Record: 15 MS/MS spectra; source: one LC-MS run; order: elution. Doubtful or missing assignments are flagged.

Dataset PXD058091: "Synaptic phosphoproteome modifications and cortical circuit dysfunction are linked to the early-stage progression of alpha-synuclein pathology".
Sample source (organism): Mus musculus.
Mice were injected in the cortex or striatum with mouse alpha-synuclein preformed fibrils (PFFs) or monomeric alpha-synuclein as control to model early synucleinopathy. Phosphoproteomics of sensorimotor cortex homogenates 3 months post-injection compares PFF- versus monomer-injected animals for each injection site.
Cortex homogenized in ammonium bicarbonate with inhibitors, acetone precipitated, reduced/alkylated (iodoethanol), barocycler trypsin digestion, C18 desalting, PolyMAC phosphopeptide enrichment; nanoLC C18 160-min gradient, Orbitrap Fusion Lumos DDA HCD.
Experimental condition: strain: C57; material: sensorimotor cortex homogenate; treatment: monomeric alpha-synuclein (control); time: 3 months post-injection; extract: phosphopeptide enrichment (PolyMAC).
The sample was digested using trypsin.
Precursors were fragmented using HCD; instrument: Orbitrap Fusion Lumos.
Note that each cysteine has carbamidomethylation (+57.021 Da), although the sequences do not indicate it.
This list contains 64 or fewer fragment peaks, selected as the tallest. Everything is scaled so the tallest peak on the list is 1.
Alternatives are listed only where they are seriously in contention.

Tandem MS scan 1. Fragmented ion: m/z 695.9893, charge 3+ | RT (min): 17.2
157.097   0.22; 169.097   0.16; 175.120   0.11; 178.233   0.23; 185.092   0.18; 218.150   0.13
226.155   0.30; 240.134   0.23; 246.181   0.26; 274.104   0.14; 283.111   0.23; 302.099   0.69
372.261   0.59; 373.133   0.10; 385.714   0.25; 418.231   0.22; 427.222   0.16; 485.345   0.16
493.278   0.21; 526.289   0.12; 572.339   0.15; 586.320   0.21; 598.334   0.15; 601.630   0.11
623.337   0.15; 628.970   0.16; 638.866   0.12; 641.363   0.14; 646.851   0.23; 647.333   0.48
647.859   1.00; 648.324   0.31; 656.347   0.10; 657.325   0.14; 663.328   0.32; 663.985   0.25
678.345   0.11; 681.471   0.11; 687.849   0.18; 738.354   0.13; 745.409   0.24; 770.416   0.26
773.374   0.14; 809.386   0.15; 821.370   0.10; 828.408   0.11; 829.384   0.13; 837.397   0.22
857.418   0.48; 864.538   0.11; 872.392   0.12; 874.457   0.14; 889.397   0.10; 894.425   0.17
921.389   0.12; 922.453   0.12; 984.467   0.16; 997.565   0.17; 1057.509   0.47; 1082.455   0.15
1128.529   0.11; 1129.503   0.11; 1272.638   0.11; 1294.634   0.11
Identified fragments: 302.099 [b3]; 857.418 [y18^2]; 1057.509 [y11]; 418.231 [y4]; 586.320 [y6]; 773.374 [y16^2]; 274.104 [a3]; 1272.638 [y13]; 373.133 [b4]
Proposed peptides:
* [Formyl]-SDAAPAASDSKPSSAEPAPSSK: outside chance

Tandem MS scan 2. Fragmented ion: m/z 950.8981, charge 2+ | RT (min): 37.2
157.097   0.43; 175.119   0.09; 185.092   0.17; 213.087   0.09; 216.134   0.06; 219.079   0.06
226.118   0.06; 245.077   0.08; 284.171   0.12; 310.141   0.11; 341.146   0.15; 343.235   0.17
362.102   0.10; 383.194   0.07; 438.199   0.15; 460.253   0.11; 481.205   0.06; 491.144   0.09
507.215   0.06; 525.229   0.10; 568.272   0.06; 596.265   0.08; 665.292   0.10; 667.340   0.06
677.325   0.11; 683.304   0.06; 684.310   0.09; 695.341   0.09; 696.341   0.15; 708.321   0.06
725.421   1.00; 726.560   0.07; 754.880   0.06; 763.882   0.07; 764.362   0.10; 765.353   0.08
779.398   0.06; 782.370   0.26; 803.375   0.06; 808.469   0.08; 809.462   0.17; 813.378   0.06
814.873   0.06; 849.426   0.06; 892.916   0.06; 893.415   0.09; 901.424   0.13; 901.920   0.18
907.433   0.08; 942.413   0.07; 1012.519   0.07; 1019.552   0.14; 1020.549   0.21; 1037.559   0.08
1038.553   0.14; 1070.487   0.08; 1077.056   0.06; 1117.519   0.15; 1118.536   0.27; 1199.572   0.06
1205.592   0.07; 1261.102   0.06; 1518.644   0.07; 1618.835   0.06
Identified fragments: 901.920 [precursor-H3PO4^2 isotope]; 901.424 [precursor-H3PO4^2]; 284.171 [y2]; 362.102 [b3]; 491.144 [b4]; 1070.487 [y9-H3PO4]; 942.413 [y8-H3PO4]; 1518.644 [b13-H3PO4]; 219.079 [a2]
Proposed peptides:
* DMDELKKEVS[Phospho]MDDHK via the M+1 peak: favoured

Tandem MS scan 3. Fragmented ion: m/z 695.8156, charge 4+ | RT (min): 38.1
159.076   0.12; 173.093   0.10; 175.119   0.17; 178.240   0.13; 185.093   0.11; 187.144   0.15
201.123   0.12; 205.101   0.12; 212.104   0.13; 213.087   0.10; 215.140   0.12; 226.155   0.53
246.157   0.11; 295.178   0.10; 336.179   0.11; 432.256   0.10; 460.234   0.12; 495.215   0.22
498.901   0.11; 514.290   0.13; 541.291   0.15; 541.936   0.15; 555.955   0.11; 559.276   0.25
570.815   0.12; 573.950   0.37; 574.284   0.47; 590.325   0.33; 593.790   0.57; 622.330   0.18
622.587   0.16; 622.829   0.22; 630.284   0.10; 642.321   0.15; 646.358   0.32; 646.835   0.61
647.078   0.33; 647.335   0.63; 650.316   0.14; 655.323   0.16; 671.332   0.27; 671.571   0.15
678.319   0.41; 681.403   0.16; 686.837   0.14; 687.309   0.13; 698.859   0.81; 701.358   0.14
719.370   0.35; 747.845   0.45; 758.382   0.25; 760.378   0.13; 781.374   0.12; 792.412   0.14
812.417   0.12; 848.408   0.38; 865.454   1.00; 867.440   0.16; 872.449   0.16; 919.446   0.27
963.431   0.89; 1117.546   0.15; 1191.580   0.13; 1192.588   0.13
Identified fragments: 963.431 [b8-H3PO4]; 698.859 [y13-H3PO4^2]; 593.790 [y11-H3PO4^2]; 574.284 [y15^3 isotope]; 747.845 [y13^2]; 848.408 [y7]; 573.950 [y15^3]; 719.370 [y6]; 590.325 [y5]; 919.446 [y8]; 559.276 [y10^2]; 175.119 [y1]; 681.403 [b6-H3PO4]; 187.144 [a2]; 1117.546 [y10]; 701.358 [y6-H2O]; 215.140 [b2]; 460.234 [y8^2]; 498.901 [y13^3]; 432.256 [y3]
Proposed peptides:
* TLQRS[Phospho]LS[Phospho]DPKPLS[Phospho]PTAEESAKER: probable
* T[Phospho]LQRSLS[Phospho]DPKPLS[Phospho]PTAEESAKER: outside chance
The site of the modification is ambiguous.
Mods: phosphorylation on S5, phosphorylation on S7 and phosphorylation on S13; Precursor mass error: +3.6 ppm; Matched intensity: 41%; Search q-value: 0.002; Protein's organism: Mus musculus

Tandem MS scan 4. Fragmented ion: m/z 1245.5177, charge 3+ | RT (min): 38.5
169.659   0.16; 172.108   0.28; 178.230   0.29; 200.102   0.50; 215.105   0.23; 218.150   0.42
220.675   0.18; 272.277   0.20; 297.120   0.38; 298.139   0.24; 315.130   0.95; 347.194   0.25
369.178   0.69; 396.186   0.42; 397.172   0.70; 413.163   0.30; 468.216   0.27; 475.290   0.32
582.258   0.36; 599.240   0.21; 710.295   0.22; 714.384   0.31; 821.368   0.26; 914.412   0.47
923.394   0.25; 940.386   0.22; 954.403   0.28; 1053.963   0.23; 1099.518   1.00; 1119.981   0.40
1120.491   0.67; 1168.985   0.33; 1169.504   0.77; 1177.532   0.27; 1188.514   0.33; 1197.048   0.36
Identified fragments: 1099.518 [y10-H3PO4]; 315.130 [b3]; 1169.504 [b11-H2O]; 397.172 [b4-NH3]; 200.102 [b2]; 396.186 [b4-H2O]; 218.150 [y2]; 297.120 [b3-H2O]; 582.258 [b6-H2O]; 475.290 [y4]; 172.108 [a2]; 468.216 [b5-NH3]; 347.194 [y3]; 298.139 [int(PAE)]; 940.386 [b9-NH3]
Proposed peptides:
* QADVADQQTTELPAENGETENQS[Phospho]PAS[Phospho]EEEKEAK via the M+1 peak: uncertain

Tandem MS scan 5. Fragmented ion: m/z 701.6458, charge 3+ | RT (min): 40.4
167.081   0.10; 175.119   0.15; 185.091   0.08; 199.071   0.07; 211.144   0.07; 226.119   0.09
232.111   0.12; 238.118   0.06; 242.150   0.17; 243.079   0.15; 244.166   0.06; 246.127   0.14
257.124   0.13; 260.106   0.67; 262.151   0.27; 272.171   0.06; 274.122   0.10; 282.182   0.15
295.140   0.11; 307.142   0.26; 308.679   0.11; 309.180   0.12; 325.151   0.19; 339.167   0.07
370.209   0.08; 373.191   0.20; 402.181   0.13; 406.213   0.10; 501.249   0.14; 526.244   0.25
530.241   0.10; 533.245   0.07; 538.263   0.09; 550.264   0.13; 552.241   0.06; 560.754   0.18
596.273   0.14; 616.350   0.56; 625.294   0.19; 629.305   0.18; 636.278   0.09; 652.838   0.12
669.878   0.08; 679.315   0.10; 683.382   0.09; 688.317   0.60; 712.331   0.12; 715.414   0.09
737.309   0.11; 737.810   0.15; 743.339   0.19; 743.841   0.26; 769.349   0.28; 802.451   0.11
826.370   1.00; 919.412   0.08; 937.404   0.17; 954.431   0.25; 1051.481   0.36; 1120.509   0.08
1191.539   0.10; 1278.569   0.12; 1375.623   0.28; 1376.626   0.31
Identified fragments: 826.370 [y8]; 260.106 [b2]; 688.317 [y14-H3PO4^2]; 1051.481 [y10]; 1376.626 [y14-H3PO4 isotope]; 1375.623 [y14-H3PO4]; 769.349 [y7]; 262.151 [y2]; 954.431 [y9]; 526.244 [y10^2]; 373.191 [b3]; 625.294 [y5]; 560.754 [y11-H3PO4^2]; 629.305 [b5]; 242.150 [int(LQ)]; 937.404 [y9-NH3]; 175.119 [y1]; 737.810 [y14^2 isotope]; 246.127 [int(CL-CO)]; 501.249 [b4]; 596.273 [y12-H3PO4^2]; 257.124 [int(QQ)]; 402.181 [int(CLQ)]; 712.331 [y6]; 1278.569 [y13-H3PO4]; 232.111 [a2]; 737.309 [y14^2]; 274.122 [int(CL)]; 530.241 [int(CLQQ)]; 167.081 [int(PS-H2O)]; 1191.539 [y12-H3PO4]; 226.119 [int(QP)]; 538.263 [y4]; 370.209 [int(LQQ)]; 185.091 [int(PS)]; 1120.509 [y11-H3PO4]
Proposed peptides:
* VCLQQPSAS[Phospho]PQGGSSFESR via the M+1 peak: secure
Mods: phosphorylation on S9; Matched intensity: 68%; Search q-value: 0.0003; Protein's organism: Mus musculus

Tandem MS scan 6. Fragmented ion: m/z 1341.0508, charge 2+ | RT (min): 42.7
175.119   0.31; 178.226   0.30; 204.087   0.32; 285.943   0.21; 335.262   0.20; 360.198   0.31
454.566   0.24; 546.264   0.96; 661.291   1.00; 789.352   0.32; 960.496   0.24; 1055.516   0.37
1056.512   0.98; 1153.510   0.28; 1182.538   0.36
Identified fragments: 661.291 [y6]; 1056.512 [y10]; 546.264 [y5]; 789.352 [y7]; 360.198 [y3]; 175.119 [y1]
Proposed peptides:
* LQS[Phospho]T[Phospho]EFSPSGSEAGSPGLQN[Deamidated]GEGQR: favoured

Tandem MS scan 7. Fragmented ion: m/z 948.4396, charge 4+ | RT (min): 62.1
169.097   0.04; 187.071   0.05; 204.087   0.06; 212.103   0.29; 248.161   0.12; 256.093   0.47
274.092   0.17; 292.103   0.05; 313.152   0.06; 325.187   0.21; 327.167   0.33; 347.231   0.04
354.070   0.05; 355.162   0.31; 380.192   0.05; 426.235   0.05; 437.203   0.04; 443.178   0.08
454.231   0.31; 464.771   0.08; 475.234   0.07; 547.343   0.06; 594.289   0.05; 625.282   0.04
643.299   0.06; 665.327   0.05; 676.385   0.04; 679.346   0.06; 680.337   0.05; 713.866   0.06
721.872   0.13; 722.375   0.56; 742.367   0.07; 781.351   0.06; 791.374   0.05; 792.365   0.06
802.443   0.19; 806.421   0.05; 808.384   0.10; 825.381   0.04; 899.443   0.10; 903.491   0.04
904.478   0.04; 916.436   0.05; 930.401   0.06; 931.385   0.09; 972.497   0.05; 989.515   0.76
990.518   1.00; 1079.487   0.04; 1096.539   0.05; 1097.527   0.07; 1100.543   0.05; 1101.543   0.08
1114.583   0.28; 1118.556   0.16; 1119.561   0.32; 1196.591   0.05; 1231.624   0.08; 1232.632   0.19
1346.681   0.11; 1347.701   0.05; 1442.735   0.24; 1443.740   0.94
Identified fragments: 1114.583 [y11]; 802.443 [y8]; 594.289 [b5]; 916.436 [y18-NH3^2]; 380.192 [b3]; 665.327 [b6]; 903.491 [y9]
Proposed peptides:
* EIHDVAGDGDSLGS[Phospho]PGPTRS[Phospho]PSLGNVPNTPASTISAR via the M+1 peak: outside chance
* EIHDVAGDGDS[Phospho]LGSPGPTRS[Phospho]PSLGNVPNTPASTISAR via the M+1 peak: outside chance
* EIHDVAGDGDS[Phospho]LGS[Phospho]PGPTRSPSLGNVPNTPASTISAR via the M+1 peak: outside chance
* EIHDVAGDGDSLGS[Phospho]PGPTRSPS[Phospho]LGNVPNTPASTISAR via the M+1 peak: outside chance
The site of the modification is ambiguous.

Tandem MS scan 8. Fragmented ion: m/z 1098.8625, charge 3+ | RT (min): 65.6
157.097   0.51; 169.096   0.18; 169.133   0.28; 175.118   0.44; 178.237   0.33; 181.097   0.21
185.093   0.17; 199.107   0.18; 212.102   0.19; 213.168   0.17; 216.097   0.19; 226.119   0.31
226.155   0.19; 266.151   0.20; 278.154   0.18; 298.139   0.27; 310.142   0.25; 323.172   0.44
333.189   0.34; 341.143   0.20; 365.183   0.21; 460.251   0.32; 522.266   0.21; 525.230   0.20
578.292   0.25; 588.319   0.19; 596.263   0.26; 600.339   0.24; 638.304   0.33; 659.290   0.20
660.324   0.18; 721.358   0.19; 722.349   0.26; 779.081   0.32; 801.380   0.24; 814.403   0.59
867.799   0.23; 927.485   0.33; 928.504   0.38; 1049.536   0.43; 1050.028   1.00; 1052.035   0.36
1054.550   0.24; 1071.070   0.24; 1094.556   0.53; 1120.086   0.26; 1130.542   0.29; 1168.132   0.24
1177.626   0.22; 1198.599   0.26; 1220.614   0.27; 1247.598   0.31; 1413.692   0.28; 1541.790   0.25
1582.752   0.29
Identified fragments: 814.403 [y7]; 157.097 [a2]; 175.118 [y1]; 927.485 [y8]; 460.251 [y4]; 1247.598 [y22-H2O^2]; 1413.692 [y12]; 596.263 [int(PPDQSA)]; 1541.790 [y13]; 310.142 [int(PPD)]; 525.230 [b5]; 341.143 [int(PDQ)]; 185.093 [b2]
Proposed peptides:
* SPPDQSAVPNTPPST[Phospho]PVKLEEDLPQEPTSR via the M+1 peak: uncertain
* SPPDQSAVPNT[Phospho]PPSTPVKLEEDLPQEPTSR via the M+1 peak: outside chance
* SPPDQSAVPNTPPS[Phospho]TPVKLEEDLPQEPTSR via the M+1 peak: outside chance
The site of the modification is ambiguous.
Protein's organism: Mus musculus

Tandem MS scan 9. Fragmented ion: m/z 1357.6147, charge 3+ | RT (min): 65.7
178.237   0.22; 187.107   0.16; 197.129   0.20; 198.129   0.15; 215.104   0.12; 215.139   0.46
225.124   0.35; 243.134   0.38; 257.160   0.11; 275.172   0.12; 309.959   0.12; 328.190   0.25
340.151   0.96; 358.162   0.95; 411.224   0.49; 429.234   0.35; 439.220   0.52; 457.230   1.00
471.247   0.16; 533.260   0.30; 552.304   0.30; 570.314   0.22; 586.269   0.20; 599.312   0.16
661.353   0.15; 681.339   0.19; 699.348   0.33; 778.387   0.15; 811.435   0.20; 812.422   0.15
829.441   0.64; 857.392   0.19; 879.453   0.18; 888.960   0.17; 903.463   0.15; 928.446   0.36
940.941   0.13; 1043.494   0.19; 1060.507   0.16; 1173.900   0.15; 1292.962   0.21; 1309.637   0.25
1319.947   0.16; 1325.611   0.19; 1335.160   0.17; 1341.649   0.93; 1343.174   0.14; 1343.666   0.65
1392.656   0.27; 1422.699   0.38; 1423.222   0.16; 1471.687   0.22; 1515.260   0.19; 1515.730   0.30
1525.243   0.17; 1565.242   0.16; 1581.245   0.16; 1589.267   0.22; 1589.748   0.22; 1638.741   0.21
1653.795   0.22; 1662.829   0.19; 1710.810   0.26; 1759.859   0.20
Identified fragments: 457.230 [b4]; 340.151 [b3-H2O]; 358.162 [b3]; 829.441 [y7]; 439.220 [b4-H2O]; 215.139 [a2]; 243.134 [b2]; 928.446 [y17-H3PO4^2]; 429.234 [a4]; 225.124 [b2-H2O]; 533.260 [y4]; 552.304 [b5-H2O]; 328.190 [int(IDV)]; 570.314 [b5]; 811.435 [y7-H2O]; 681.339 [b6-H2O]; 187.107 [int(DV-CO)]; 661.353 [y5]; 812.422 [y7-NH3]; 275.172 [y2]; 215.104 [int(DV)]; 257.160 [y2-H2O]
Proposed peptides:
* EIDVLEFGESAPAASKENSAAPS[Phospho]PGRPQSAS[Phospho]PAKEEQK via the M+1 peak: uncertain
* EIDVLEFGESAPAASKENSAAPSPGRPQS[Phospho]AS[Phospho]PAKEEQK via the M+1 peak: outside chance
* EIDVLEFGESAPAASKENSAAPS[Phospho]PGRPQS[Phospho]ASPAKEEQK via the M+1 peak: outside chance
The site of the modification is ambiguous.
Protein's organism: Mus musculus

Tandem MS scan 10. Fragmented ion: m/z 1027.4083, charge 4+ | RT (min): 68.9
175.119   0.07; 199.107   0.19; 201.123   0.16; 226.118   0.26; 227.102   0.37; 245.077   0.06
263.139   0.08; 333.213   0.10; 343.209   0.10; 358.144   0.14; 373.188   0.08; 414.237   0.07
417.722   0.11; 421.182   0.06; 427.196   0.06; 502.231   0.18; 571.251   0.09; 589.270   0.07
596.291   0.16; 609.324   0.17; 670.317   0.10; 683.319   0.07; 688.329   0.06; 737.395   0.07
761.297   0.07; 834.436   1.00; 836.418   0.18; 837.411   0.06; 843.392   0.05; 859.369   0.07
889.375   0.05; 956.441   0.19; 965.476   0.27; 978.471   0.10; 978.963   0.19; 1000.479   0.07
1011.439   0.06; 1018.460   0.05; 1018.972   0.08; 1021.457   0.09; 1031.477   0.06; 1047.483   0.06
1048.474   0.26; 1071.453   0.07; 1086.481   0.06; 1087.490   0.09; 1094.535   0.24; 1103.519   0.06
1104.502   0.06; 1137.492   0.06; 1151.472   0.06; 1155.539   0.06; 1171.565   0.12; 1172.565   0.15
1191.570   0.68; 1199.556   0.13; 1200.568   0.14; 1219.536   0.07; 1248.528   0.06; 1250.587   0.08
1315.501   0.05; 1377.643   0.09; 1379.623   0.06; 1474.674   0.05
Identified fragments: 834.436 [y7]; 1191.570 [y10]; 227.102 [int(PE)]; 965.476 [y8]; 226.118 [int(PQ)]; 199.107 [b4-NH3^2]; 502.231 [int(PQFE)]; 609.324 [y5]; 201.123 [a2]; 596.291 [y10^2]; 358.144 [int(PEM)]; 417.722 [y7^2]; 333.213 [y3]; 373.188 [int(PQF)]; 414.237 [b4]; 688.329 [int(PQFESV)]; 245.077 [int(ED)]; 1315.501 [b24-H3PO4^2]; 1018.460 [y18^2]
Proposed peptides:
* DLKGPS[Phospho]S[Phospho]QEDESGGLEDS[Phospho]PDRGACSTPEMPQFESVK: outside chance
* DLKGPS[Phospho]SQEDES[Phospho]GGLEDS[Phospho]PDRGACSTPEMPQFESVK: outside chance
* DLKGPSS[Phospho]QEDES[Phospho]GGLEDS[Phospho]PDRGACSTPEMPQFESVK: outside chance
* DLKGPS[Phospho]S[Phospho]QEDES[Phospho]GGLEDSPDRGACSTPEMPQFESVK: outside chance
The site of the modification is ambiguous.

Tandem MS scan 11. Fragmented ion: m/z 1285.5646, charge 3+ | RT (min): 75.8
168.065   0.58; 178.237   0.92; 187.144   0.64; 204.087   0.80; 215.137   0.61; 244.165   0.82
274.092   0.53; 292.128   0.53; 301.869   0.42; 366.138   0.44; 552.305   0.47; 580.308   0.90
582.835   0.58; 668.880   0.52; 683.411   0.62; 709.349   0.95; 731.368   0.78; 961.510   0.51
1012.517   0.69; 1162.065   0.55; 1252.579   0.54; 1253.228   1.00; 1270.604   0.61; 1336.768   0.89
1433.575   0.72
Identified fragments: 709.349 [b6]; 580.308 [b5]; 244.165 [y2]; 1433.575 [b12]; 187.144 [a2]; 683.411 [y6-H3PO4]; 215.137 [b2]; 1162.065 [y20-H3PO4^2]; 668.880 [y12-H3PO4^2]
Proposed peptides:
* TLLDHEYDDDSEYNVDSYNMPVKDVDKELS[Phospho]PK via the M+1 peak: probable
Mods: phosphorylation on S30; Matched intensity: 38%; Protein's organism: Mus musculus

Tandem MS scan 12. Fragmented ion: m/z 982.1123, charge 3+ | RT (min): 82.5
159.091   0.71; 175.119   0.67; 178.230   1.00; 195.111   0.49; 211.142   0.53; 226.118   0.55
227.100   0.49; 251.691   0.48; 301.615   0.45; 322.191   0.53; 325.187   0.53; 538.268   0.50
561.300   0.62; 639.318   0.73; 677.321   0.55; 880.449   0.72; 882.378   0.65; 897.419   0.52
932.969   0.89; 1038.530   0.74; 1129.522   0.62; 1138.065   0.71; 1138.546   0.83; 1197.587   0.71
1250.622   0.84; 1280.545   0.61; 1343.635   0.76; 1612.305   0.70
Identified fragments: 1038.530 [y9]; 639.318 [y5]; 880.449 [y7]; 175.119 [y1]; 226.118 [y3^2]; 322.191 [y2]; 897.419 [b8-H2O]; 538.268 [y4]
Proposed peptides:
* TGLEQEEQPLNLSDS[Phospho]PSSAQLTSEFR via the M+1 peak: uncertain
* TGLEQEEQPLNLS[Phospho]DSPSSAQLTSEFR via the M+1 peak: outside chance
* TGLEQEEQPLNLSDSPS[Phospho]SAQLTSEFR via the M+1 peak: outside chance
* T[Phospho]GLEQEEQPLN[Deamidated]LSDSPSSAQLTSEFR: outside chance

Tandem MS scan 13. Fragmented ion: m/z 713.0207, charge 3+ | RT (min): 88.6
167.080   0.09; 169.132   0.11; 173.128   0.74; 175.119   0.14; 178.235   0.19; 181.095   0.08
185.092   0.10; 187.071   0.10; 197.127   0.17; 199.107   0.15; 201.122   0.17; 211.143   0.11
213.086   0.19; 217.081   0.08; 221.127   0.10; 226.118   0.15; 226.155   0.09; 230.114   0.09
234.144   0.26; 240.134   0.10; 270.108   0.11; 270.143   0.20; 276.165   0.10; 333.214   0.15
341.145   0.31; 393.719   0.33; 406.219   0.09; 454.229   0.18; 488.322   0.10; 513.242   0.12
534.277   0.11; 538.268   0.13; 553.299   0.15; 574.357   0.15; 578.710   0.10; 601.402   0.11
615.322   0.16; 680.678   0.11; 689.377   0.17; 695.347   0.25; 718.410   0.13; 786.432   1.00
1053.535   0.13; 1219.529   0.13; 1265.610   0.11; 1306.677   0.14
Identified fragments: 786.432 [y7]; 173.128 [a2]; 393.719 [y7^2]; 341.145 [int(PDQ)]; 234.144 [y2]; 270.143 [b3-H3PO4]; 213.086 [int(PD)]; 454.229 [int(LPDQ)]; 689.377 [y6]; 201.122 [b2]; 333.214 [y3]; 574.357 [y5]; 553.299 [int(PDQLV)]; 211.143 [int(LP)]; 185.092 [int(PD-CO)]
Proposed peptides:
* SLS[Phospho]LGGHVGFDSLPDQLVSK via the M+1 peak: uncertain
* SLSLGGHVGFDS[Phospho]LPDQLVSK via the M+1 peak: outside chance
The site of the modification is ambiguous.
Protein's organism: Mus musculus

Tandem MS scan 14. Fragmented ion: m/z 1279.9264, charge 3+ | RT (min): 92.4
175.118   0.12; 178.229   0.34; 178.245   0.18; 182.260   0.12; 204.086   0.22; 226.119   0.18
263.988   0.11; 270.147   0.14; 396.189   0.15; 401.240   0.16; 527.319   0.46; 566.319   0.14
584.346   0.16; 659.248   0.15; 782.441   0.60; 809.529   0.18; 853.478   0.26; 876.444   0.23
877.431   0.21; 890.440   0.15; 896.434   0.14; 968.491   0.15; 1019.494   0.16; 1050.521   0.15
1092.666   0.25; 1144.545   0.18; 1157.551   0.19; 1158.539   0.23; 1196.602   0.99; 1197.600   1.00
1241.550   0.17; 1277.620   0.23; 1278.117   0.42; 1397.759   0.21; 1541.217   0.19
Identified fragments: 1197.600 [y12 isotope]; 1196.602 [y12]; 782.441 [y8]; 527.319 [y5]; 853.478 [y9]; 584.346 [y6]; 1050.521 [y20-H2O^2]; 270.147 [int(APT)]
Proposed peptides:
* TSPSSFPS[Phospho]PSTQPPGPSWTATFDTVPMDAPTGPPVSK via the M+1 peak: outside chance
* TS[Phospho]PSSFPSPSTQPPGPSWTATFDTVPMDAPTGPPVSK via the M+1 peak: outside chance
The site of the modification is ambiguous.

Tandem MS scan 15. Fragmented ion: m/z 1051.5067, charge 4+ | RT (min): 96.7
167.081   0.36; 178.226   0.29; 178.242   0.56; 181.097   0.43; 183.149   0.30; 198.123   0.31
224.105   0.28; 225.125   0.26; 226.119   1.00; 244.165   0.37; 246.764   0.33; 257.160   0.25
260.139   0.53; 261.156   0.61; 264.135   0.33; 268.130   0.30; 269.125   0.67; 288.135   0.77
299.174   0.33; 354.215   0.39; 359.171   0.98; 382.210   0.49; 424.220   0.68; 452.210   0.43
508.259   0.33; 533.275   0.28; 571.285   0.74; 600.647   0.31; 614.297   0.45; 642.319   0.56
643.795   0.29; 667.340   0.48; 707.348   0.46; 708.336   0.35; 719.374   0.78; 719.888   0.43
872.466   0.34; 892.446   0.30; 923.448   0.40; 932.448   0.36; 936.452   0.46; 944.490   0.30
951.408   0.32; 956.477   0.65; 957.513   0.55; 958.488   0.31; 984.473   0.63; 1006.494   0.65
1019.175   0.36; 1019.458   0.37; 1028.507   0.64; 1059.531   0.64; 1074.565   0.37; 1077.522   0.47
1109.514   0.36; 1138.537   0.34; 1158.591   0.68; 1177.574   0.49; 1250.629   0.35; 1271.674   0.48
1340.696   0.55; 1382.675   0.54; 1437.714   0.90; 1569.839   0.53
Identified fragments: 359.171 [b3]; 1437.714 [y13]; 719.374 [y13^2]; 288.135 [b2]; 571.285 [y4]; 424.220 [y3]; 269.125 [int(PGN)]; 956.477 [y8]; 1028.507 [b10-H3PO4]; 984.473 [y18-NH3^2]; 261.156 [y2]; 642.319 [y5]; 1340.696 [y12]; 260.139 [a2]; 382.210 [int(PGNL)]; 614.297 [b6-H3PO4]; 299.174 [int(NIA)]
Proposed peptides:
* TWAVS[Phospho]SVDTVLSPTSPGNLPQPESFSPPSSISNIAFYNK via the M+1 peak: uncertain
* TWAVS[Phospho]SVDTVLSPTSPGN[Deamidated]LPQPESFSPPSSISNIAFYNK: outside chance
* TWAVSS[Phospho]VDTVLSPTSPGNLPQPESFSPPSSISNIAFYNK via the M+1 peak: outside chance
* TWAVSSVDTVLS[Phospho]PTSPGNLPQPESFSPPSSISNIAFYNK via the M+1 peak: outside chance